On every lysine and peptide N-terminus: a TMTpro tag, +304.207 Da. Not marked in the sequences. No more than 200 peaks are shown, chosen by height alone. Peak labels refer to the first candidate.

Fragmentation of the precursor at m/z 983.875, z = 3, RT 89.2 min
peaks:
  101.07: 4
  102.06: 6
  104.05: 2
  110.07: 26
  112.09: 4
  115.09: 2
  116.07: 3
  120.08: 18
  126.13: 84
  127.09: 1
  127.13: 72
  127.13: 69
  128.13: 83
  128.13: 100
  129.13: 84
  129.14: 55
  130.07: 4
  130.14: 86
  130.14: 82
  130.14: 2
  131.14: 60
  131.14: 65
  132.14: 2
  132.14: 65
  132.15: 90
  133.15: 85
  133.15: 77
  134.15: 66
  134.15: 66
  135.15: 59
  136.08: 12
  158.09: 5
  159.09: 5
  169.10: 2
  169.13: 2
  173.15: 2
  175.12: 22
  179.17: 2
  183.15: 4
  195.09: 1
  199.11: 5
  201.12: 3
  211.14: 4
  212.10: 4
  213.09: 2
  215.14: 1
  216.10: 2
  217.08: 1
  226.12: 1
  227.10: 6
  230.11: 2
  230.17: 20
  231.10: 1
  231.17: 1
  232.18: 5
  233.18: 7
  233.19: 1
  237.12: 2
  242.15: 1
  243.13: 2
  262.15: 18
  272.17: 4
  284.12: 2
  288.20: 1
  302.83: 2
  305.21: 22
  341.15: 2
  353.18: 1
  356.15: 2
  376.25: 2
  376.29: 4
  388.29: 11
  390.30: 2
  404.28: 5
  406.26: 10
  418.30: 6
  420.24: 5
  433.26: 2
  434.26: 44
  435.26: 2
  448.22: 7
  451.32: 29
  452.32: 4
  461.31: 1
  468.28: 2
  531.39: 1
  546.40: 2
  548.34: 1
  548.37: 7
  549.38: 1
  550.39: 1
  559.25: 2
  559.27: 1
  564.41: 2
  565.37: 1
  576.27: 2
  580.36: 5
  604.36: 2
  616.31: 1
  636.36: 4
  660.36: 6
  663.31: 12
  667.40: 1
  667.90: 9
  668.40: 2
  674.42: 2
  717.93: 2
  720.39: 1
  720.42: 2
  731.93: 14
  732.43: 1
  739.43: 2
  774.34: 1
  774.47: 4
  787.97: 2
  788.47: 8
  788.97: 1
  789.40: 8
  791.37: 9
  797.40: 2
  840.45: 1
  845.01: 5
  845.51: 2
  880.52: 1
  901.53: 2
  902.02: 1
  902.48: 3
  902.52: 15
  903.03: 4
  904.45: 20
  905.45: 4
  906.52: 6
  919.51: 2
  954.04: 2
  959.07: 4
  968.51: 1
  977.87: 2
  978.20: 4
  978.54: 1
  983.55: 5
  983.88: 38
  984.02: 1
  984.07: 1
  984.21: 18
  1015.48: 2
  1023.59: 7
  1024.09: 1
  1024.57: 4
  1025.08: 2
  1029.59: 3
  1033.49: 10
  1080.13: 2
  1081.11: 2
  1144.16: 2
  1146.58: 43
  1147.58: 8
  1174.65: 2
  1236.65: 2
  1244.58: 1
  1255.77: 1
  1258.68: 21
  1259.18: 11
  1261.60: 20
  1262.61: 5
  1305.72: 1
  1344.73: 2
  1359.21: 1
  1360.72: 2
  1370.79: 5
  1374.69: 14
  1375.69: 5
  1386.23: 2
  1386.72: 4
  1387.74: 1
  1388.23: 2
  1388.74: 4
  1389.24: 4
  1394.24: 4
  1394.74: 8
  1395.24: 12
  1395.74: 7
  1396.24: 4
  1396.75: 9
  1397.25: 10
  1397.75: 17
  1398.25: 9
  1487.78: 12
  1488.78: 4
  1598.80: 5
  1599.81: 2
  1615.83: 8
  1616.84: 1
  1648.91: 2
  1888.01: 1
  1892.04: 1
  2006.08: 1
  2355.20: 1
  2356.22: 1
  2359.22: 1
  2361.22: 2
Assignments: tag reporter = 128.13 | tag reporter = 132.15 | tag reporter = 130.14 | tag reporter = 133.15 | tag reporter = 126.13 | tag reporter = 129.13 | tag reporter = 128.13 | tag reporter = 130.14 | tag reporter = 133.15 | tag reporter = 127.13 | tag reporter = 127.13 | tag reporter = 134.15 | tag reporter = 134.15 | tag reporter = 132.14 | tag reporter = 131.14 | tag reporter = 131.14 | tag reporter = 135.15 | tag reporter = 129.14 | b1+ = 434.26 | y10+ = 1146.58 | precursor+++ = 983.88 | whole tag = 305.21 | y1+ = 175.12 | y19++ = 1258.68 | y11+ = 1261.60 | y8+ = 904.45 | y2+ = 262.15 | precursor+++ M+1 = 984.21 | b10++ = 902.52 | y12+ = 1374.69 | b7++ = 731.93 | y6+ = 663.31 | y13+ = 1487.78 | y19++ M+1 = 1259.18 | a1+ = 406.26 | y9+ = 1033.49 | y7+ = 791.37 | b6++ = 667.90 | y10+ M+1 = 1147.58 | b8++ = 788.47 | y14+ = 1615.83 | b4+ = 789.40 | y4+ = 448.22 | b12++ = 1023.59 | internal PE = 227.10 | b3+ = 660.36 | imm E = 102.06 | y12+ M+1 = 1375.69 | b9++ = 845.01 | y14-NH3+ = 1598.80 | internal PE-CO = 199.11 | y1-NH3+ = 158.09 | y11+ M+1 = 1262.61 | imm R-NH3 = 112.09 | y15++ = 1024.57 | b11++ = 959.07 | imm Q = 101.07 | b10++ M+1 = 903.03 | precursor-H2O+++ M+1 = 978.20 | y13+ M+1 = 1488.78 | y8+ M+1 = 905.45 | internal PEELKQ = 1029.59 | b5+ = 902.48 | internal PEE = 356.15 | tag reporter = 130.14 | y4-NH3++ = 216.10 | y5+ = 576.27 | b9++ M+1 = 845.51 | precursor-H2O+++ = 977.87 | b1+ M+1 = 435.26 | y9-H2O+ = 1015.48 | b13++ = 1080.13 | y15++ M+1 = 1025.08 | b6++ M+1 = 668.40 | y16++ = 1081.11 | y5-NH3+ = 559.25 | b14++ = 1144.16 | internal LK = 546.40 | internal PEELK = 901.53 | tag reporter = 132.14 | b18++ = 1344.73 | internal EL = 243.13 | y14-NH3+ M+1 = 1599.81 | b8++ M+1 = 788.97 | b7++ M+1 = 732.43 | precursor-H2O+++ M+2 = 978.54 | y14+ M+1 = 1616.84 | internal QL = 242.15 | b12++ M+1 = 1024.09 | internal ES = 217.08 | y7-NH3+ = 774.34 | y11-NH3+ = 1244.58 | internal EL-CO = 215.14
Possible identities:
1. EPEELKQLLDLELQSQGESR | high
Elemental formula: C115[13C]14H215N29[15N]4O44
Bonds covered: 17 of 19
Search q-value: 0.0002
Observed mass: 2948.603 Da

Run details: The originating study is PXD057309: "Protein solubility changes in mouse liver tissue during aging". Taxon: Mus musculus. The study examines how protein solubility changes in mouse liver with age, profiling soluble and insoluble (insolubilome) protein fractions. Liver tissue fractions from mice of different ages were TMT 18-plex labelled, pooled and fractionated, so each run holds all conditions. Conditions of this sample: run type: fraction series; material: liver; fraction: 40. The digestion used trypsin. For these measurements the instrument was Orbitrap Exploris 480 and fragmentation was done by HCD.